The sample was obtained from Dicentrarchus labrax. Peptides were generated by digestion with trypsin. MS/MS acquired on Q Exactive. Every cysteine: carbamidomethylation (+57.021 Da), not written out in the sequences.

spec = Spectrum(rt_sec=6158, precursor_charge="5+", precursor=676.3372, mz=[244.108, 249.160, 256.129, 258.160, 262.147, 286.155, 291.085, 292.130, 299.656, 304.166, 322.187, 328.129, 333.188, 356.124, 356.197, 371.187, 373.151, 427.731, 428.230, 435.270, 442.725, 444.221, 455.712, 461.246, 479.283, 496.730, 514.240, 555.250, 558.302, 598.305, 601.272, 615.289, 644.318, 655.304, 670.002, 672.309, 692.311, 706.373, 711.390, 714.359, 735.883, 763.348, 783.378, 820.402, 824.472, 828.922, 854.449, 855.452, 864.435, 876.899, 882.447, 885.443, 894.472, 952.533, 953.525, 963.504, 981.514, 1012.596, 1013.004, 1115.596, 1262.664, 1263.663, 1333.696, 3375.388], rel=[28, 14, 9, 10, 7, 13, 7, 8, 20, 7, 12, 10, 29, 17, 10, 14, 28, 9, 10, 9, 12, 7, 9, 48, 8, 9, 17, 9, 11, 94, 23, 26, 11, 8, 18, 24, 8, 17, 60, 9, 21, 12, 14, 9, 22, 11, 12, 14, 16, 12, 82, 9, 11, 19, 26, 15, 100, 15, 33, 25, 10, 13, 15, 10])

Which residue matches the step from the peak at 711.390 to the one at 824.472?
Gap 113.082: leucine or isoleucine (L/I), residue mass 113.084.

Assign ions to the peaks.
y3 333.188, y4 461.246, y5 598.305, y5^2 299.656, y6 711.390, y6^2 356.197, y7 824.472, y8 952.533, y9 1115.596, y9^2 558.302, y10 1262.664, y11 1333.696, y12^2 735.883, y15^2 885.443, y18^2 1013.004, b4 514.240, b5 615.289, b6 672.309, b8 882.447, b9 981.514, y4-NH3 444.221, b8-H2O 864.435, b9-H2O 963.504, a6 644.318, a8 854.449, a9 953.525, internal WG 244.108, internal TGP 256.129, internal VW-CO 258.160, internal VW 286.155, internal YQ 292.130, internal WGE 373.151, internal PGTNGQ 555.250, y10 iso1 1263.663

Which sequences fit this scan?
VNYHTGPIVWGEPGTNGQHAFYQLIHQGTR
Chance of being right: 0.99

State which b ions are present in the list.
b4, b5, b6, b8 and b9.

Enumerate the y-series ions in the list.
y3, y4, y5, y6, y7, y8, y9, y10, y11, y12, y15 and y18.

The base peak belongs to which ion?
At m/z 981.514 the ion is b9, which denotes the first 9 residues (VNYHTGPIV), charge 1+.